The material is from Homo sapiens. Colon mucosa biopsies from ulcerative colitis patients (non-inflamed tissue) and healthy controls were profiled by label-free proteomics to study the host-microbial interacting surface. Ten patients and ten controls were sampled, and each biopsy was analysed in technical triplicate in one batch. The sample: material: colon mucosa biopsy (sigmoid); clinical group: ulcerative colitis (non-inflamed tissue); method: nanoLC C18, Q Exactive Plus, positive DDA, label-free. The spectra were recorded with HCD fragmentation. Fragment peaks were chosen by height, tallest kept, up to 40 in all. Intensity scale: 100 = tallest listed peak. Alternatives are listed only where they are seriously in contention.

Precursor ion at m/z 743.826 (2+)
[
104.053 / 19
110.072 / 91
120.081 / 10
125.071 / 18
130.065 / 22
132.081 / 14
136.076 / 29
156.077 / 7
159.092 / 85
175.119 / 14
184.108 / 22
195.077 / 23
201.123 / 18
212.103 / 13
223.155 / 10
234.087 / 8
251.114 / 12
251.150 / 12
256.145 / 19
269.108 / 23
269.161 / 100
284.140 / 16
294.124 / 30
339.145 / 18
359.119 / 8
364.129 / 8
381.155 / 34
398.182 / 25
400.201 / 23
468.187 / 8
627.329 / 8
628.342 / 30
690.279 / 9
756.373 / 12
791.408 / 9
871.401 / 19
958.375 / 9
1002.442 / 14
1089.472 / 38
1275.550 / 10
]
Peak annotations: 269.161 = y2, 110.072 = immonium H, 159.092 = immonium W, 1089.472 = y9, 381.155 = b3-NH3, 398.182 = b3, 195.077 = b2-NH3, 400.201 = y3, 269.108 = int. MH, 184.108 = a2, 256.145 = int. PW-CO, 104.053 = immonium M, 871.401 = y7, 284.140 = int. PW, 1002.442 = y8, 212.103 = b2, 251.150 = y2-H2O, 756.373 = y6, 1275.550 = y10, 359.119 = int. DEN, 468.187 = b4-NH3, 627.329 = y5
Leading candidate: NPWSMDENLMHI
Match confidence: firm
Molecular formula: C64H95N17O20S2
Calculated monoisotopic mass: 1485.6381 Da
Intensity explained: 69%
Bonds covered: 8 of 11
Source protein: Argininosuccinate synthase (ASS1, P00966)
Residues: 177-188
Species: Homo sapiens
Observed mass: 1485.637 Da